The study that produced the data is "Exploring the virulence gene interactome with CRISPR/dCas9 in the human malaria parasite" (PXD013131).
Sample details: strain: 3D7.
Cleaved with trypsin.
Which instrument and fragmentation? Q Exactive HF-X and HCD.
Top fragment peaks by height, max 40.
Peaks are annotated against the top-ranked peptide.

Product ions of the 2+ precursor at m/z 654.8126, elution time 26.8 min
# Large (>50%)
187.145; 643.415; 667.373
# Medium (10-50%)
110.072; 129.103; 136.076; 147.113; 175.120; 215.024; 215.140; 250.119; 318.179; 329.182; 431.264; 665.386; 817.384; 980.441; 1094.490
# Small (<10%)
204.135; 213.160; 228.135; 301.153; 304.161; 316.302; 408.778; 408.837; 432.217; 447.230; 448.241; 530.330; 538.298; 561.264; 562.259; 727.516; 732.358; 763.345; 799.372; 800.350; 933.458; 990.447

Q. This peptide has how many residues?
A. 10 residues.

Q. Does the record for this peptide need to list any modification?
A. No, nothing to report.

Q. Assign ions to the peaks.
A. 175.120 is y1, 304.161 is y2, 432.217 is y3, 561.264 is y4, 817.384 is y6, 980.441 is y7, 1094.490 is y8, 215.140 is b2, 329.182 is b3, 799.372 is y6-H2O, 800.350 is y6-NH3, 187.145 is a2, 228.135 is internal IN, 136.076 is imm. Y

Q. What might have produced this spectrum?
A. TINYQQEQER
Reliability: 0.99